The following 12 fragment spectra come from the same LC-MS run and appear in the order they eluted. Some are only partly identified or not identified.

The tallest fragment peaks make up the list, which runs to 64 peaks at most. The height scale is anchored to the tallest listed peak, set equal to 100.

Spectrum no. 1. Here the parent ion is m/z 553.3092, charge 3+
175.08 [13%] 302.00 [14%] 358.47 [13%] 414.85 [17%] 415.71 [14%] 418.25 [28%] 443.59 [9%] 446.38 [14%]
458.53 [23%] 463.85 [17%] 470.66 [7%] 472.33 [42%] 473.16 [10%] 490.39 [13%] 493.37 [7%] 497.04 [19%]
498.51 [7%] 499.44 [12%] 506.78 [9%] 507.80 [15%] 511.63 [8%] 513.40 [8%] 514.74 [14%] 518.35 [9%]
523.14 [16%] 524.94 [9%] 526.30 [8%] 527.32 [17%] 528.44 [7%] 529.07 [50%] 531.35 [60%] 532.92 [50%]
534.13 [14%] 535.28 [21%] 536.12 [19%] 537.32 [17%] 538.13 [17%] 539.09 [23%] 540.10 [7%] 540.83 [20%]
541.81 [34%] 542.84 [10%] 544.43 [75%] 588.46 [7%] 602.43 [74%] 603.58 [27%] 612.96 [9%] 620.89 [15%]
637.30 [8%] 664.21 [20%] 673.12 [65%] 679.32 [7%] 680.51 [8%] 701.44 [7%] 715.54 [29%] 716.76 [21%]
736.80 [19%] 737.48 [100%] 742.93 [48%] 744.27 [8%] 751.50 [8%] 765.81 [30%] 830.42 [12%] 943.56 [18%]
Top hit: unknown

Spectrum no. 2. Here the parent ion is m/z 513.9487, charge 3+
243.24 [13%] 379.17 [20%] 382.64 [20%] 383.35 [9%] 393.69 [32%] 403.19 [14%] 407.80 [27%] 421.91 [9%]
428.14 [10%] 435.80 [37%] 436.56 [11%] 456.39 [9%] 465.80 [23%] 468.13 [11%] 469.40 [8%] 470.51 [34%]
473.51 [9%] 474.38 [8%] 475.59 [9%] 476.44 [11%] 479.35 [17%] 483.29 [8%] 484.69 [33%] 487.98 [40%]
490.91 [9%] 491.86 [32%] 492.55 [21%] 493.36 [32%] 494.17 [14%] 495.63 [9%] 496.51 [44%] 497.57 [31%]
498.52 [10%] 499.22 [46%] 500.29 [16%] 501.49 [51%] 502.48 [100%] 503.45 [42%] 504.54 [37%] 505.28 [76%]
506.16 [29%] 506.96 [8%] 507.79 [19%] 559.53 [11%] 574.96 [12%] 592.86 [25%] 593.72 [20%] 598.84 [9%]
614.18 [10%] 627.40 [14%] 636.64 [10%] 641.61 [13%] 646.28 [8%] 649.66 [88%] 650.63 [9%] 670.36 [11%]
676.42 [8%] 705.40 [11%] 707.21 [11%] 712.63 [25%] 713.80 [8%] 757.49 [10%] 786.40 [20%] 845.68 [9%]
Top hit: NQLK[+57.0215]ELPEKMPR, 0.65; alternatively NQLKE[+57.0215]LPEKMPR, 0.10; alternatively something else, 0.25
What each peak is under the best match: 649.66 = y10 2+; 505.28 = b8 2+; 435.80 = y7 2+; 592.86 = y9 2+; 379.17 = y6 2+; 403.19 = y3; 243.24 = b2; 670.36 = b5; 757.49 = y6

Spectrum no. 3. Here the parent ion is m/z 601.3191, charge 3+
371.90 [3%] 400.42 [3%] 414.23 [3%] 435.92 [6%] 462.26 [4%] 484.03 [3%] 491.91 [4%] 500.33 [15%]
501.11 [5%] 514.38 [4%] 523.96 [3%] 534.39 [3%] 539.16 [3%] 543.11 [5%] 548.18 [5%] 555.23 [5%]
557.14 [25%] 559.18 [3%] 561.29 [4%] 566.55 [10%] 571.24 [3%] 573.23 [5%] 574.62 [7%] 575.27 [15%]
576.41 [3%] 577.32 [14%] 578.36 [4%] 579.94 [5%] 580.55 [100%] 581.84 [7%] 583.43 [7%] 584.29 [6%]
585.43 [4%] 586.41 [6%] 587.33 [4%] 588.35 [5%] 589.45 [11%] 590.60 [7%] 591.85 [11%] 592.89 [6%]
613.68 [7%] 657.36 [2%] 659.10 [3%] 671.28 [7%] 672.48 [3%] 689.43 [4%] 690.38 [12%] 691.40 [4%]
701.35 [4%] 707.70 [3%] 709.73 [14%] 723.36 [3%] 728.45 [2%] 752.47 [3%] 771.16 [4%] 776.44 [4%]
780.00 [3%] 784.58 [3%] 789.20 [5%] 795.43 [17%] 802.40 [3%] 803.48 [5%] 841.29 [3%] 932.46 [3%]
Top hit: SRK[+57.0215]IAEQELLDASER, 0.25; alternatively SRKIAE[+57.0215]QELLDASER, 0.20; alternatively [+57.0215]-SRKIAEQELLDASER, 0.20; alternatively something else, 0.35
What each peak is under the best match: 557.14 = b9 2+; 500.33 = b8 2+; 577.32 = y5; 690.38 = y6; 566.55 = y14-H2O 3+; 803.48 = y7; 691.40 = y6 isotope; 462.26 = y4; 578.36 = y5 isotope; 932.46 = y8

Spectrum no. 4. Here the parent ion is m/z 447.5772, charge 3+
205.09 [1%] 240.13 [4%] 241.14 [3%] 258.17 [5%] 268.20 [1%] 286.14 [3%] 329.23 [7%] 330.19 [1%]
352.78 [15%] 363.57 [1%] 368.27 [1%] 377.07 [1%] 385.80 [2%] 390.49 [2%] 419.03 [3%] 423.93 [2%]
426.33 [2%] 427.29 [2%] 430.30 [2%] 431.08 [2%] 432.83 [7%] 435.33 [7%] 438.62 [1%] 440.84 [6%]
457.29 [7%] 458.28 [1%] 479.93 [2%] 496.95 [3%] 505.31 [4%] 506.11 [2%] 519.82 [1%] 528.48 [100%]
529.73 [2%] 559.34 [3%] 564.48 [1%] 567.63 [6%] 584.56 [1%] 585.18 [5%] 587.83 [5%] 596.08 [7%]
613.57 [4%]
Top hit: N[+0.9840]GLPVQEGERLK, 0.55; alternatively something else, 0.45
What each peak is: 528.48 = y9 2+; 352.78 = y9 3+; 258.17 = a3; 613.57 = y11 2+; 286.14 = b3; 479.93 = y8 2+

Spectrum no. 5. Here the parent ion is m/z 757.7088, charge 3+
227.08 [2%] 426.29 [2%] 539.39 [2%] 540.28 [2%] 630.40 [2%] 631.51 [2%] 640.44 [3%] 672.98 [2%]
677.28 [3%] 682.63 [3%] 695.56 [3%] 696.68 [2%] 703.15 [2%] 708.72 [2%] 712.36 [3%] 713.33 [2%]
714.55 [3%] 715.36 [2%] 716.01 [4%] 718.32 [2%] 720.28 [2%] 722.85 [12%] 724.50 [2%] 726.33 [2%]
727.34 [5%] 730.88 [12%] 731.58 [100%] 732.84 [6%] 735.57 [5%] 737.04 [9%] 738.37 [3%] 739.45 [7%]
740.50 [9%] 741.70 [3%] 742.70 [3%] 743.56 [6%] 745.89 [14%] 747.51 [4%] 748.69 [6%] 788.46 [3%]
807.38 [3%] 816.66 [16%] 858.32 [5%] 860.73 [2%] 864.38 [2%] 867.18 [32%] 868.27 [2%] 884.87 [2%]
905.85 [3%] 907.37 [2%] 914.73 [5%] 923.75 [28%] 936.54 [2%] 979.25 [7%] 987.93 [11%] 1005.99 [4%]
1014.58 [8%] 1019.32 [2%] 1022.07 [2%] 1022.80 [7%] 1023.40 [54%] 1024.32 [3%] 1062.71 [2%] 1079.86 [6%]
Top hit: ILAQITGTEH[+57.0215]LTESENDNTK, 0.60; alternatively ILAQITGTE[+57.0215]HLTESENDNTK, 0.10; alternatively something else, 0.30
What each peak is under the best match: 1023.40 = y18 2+; 867.18 = y15 2+; 923.75 = y16 2+; 816.66 = y14 2+; 987.93 = y17 2+; 737.04 = y12 2+; 732.84 = b13 2+; 807.38 = y7; 640.44 = b6; 539.39 = b5; 426.29 = b4; 672.98 = y11 2+; 720.28 = y6

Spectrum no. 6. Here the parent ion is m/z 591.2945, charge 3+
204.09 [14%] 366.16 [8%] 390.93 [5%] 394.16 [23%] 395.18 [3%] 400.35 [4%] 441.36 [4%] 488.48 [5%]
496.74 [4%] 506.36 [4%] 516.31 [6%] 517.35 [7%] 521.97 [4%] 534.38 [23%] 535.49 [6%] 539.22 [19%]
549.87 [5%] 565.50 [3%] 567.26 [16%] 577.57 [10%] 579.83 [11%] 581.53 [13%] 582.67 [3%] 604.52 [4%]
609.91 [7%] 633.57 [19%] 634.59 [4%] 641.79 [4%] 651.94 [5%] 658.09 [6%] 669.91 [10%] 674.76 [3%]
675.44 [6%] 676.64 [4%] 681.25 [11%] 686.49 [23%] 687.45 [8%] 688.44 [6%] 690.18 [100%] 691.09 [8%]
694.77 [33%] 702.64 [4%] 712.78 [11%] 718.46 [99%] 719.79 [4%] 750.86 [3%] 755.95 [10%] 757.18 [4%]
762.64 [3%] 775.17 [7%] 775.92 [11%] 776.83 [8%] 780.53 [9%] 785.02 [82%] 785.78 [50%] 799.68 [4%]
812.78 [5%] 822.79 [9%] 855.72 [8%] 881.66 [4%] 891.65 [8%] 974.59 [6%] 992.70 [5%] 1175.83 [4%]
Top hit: C[+39.9949]LHPLASETFVSKDGK, 0.70; alternatively something else, 0.30
What each peak is: 690.18 = y13 2+; 718.46 = b13-H2O 2+; 785.02 = b14 2+; 534.38 = y5; 394.16 = b3; 633.57 = y6; 204.09 = y2; 681.25 = y13-H2O 2+ or y13-NH3 2+; 775.92 = b14-H2O 2+; 780.53 = y7; 366.16 = a3; 891.65 = b8; 517.35 = y5-NH3; 675.44 = b6; 516.31 = y5-H2O; 535.49 = y5 isotope; 634.59 = y6 isotope; 441.36 = y8 2+; 881.66 = y8; 676.64 = b6 isotope; 604.52 = b5; 395.18 = b3 isotope

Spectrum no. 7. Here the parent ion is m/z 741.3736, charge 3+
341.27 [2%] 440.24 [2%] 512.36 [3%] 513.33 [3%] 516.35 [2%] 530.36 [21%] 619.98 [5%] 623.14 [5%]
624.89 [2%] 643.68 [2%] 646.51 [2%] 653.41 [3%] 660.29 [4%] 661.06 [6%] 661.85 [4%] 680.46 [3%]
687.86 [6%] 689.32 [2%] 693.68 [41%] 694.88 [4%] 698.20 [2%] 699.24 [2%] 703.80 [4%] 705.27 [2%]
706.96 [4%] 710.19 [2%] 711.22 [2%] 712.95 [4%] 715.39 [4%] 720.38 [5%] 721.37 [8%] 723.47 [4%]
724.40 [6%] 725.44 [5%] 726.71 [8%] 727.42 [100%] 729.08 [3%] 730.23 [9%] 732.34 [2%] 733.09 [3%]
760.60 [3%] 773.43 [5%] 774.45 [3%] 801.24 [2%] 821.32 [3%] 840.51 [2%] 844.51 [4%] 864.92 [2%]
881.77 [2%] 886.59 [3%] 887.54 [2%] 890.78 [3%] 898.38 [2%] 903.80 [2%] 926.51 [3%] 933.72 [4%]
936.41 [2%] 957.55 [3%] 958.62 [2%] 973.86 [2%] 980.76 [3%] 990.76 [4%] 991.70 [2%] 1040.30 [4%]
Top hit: [+43.0058]-TPDHEIQGSKEALIQDLER, 0.30; alternatively something else, 0.70
What each peak is: 693.68 = y18 3+; 623.14 = b5; 773.43 = y6; 660.29 = y5; 886.59 = y7; 957.55 = y8; 864.92 = y15 2+; 958.62 = y8 isotope; 887.54 = y7 isotope

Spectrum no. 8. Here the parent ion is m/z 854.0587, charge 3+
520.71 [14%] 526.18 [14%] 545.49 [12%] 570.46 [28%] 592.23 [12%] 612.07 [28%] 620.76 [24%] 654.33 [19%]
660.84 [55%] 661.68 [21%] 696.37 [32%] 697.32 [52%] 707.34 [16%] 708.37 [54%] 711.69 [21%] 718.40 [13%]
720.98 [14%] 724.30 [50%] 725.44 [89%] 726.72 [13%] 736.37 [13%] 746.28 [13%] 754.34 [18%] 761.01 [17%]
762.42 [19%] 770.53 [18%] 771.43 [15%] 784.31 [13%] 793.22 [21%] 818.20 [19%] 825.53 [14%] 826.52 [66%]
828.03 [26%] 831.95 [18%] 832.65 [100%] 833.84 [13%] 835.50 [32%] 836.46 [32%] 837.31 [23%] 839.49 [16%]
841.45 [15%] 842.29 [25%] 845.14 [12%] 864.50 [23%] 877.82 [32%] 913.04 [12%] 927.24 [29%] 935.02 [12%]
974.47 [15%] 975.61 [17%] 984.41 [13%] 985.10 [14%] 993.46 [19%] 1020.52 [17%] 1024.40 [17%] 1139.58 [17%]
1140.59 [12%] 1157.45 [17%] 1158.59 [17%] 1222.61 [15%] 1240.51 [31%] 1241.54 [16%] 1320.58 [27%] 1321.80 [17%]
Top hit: C[+39.9949]HYMTIHNVTPDDEGVYSVIAR, 0.70; alternatively something else, 0.30
What each peak is: 660.84 = y12 2+; 708.37 = y6; 877.82 = b15 2+; 1240.51 = b10; 570.46 = b9 2+; 1320.58 = y12; 620.76 = b10 2+; 864.50 = y8; 993.46 = y9 or y18 2+; 818.20 = y15 2+; 761.01 = y14 2+ or y20 3+; 1241.54 = b10 isotope; 520.71 = b8 2+; 784.31 = b13 2+; 726.72 = b12 2+

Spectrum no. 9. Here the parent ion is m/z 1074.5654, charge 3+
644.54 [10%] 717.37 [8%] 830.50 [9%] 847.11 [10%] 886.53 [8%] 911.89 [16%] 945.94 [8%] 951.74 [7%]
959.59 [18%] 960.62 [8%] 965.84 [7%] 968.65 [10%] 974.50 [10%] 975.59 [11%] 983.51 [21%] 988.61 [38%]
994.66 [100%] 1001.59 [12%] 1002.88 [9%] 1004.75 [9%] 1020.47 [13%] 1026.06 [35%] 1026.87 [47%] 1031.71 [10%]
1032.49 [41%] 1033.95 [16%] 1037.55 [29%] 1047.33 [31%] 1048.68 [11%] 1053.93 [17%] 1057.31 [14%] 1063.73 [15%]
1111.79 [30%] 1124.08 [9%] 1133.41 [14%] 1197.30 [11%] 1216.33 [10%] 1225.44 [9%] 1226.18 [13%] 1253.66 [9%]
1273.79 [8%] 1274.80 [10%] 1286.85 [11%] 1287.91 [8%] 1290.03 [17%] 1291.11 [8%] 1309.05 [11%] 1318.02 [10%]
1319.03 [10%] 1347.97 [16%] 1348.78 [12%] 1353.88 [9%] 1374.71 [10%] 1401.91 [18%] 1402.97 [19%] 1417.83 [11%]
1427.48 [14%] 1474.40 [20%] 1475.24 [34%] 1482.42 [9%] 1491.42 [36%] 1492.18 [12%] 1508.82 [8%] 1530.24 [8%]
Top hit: LASLKGVVPEDAVETLAGSLGTREADPEHEK picked at isotope +3, 0.40; alternatively something else, 0.60
What each peak is: 994.66 = b10; 983.51 = y28 3+; 1474.40 = y28 2+; 1133.41 = b23 2+; 1226.18 = y23 2+; 1020.47 = y19 2+; 1417.83 = y27 2+; 1004.75 = b21 2+; 1353.88 = y26 2+

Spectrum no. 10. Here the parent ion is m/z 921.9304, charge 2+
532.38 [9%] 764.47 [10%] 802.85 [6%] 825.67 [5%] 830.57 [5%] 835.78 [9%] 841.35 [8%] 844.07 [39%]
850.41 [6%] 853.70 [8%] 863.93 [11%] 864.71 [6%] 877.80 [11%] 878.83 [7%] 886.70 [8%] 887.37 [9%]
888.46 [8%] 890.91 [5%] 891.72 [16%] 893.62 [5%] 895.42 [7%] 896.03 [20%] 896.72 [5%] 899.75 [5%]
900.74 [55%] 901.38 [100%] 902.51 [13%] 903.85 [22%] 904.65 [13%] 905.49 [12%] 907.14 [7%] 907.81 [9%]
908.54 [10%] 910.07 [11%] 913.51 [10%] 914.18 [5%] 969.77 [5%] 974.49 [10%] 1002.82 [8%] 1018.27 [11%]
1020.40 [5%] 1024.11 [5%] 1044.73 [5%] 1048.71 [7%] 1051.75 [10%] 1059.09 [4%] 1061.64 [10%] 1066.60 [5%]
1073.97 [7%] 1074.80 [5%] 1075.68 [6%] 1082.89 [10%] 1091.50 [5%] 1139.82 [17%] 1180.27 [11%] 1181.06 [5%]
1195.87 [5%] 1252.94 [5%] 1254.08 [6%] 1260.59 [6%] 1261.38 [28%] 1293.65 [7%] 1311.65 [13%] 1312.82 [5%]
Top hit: [+43.0058]-ISSSNPYSTVTMDELR, 0.35; alternatively something else, 0.65
What each peak is: 844.07 = y15 2+; 1311.65 = y11 or b12; 1061.64 = b10-H2O; 764.47 = y6; 1051.75 = y9; 532.38 = y4 or b5

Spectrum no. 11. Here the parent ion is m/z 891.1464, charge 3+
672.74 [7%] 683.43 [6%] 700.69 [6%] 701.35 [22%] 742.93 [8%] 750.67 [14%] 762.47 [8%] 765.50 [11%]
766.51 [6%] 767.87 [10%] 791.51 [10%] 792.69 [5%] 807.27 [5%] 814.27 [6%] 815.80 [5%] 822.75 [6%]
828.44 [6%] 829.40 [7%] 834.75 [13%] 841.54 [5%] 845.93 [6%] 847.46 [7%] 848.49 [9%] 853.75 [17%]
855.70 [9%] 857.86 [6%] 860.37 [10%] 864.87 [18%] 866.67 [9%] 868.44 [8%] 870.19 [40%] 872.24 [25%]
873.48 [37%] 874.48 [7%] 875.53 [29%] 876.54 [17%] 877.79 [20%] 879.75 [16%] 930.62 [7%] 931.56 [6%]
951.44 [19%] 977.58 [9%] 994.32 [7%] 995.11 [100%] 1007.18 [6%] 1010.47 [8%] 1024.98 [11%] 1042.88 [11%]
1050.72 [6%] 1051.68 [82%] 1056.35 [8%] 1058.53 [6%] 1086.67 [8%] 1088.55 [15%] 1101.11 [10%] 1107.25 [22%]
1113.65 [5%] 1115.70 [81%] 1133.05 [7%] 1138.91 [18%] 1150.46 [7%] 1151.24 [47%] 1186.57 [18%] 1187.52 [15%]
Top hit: LGEAAQLSC[+57.0215]Q[+0.9840]IVGRPLPDIKWYR, 0.80; alternatively LGEAAQLSC[+57.0215]QIVGRPLPDIKWYR picked at isotope +1, 0.10
What each peak is under the best match: 995.11 = y16 2+; 1051.68 = y17 2+; 1115.70 = y18 2+; 1151.24 = y19 2+; 701.35 = y11 2+ or y17 3+; 951.44 = y15 2+; 1186.57 = y20 2+; 750.67 = y12 2+; 765.50 = y5; 791.51 = b15 2+ or y20 3+; 977.58 = y7; 742.93 = b14 2+; 1010.47 = b19 2+; 930.62 = b9; 683.43 = b7; 766.51 = y5 isotope

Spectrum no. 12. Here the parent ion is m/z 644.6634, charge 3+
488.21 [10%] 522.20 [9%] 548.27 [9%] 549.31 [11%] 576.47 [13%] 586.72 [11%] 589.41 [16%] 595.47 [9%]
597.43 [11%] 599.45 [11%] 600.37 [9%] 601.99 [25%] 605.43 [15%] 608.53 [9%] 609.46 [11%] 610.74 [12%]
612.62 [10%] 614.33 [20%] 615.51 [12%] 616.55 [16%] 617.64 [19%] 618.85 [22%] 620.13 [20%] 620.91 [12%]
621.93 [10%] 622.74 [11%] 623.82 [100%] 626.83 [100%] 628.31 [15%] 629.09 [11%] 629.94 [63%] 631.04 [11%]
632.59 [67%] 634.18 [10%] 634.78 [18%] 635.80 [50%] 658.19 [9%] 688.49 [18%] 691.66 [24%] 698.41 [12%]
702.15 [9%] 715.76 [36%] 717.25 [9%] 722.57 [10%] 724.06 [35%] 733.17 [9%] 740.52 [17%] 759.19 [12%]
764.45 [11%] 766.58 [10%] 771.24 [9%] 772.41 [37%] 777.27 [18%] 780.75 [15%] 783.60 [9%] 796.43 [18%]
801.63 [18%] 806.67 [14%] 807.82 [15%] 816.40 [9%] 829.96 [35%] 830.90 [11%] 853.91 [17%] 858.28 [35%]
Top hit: C[+57.0215]GD[+57.0215]LEEELKIVTNNLK, 0.40; alternatively [+57.0215]-C[+57.0215]GDLEEELKIVTNNLK, 0.40; alternatively something else, 0.20
What each peak is under the best match: 772.41 = y13 2+; 715.76 = y12 2+; 858.28 = y14 2+; 688.49 = y6; 801.63 = y7; 589.41 = y5; 586.72 = y10 2+; 522.20 = y9 2+

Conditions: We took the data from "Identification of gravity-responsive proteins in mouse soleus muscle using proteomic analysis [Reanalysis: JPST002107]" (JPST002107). The sample was obtained from Mus musculus. Sample conditions: strain: C57BL/6J; material: soleus muscle; treatment: hindlimb unloading. The digest was prepared with trypsin. Spectrometer: LTQ Orbitrap Elite. Fragment m/z values are accurate only to about 0.5.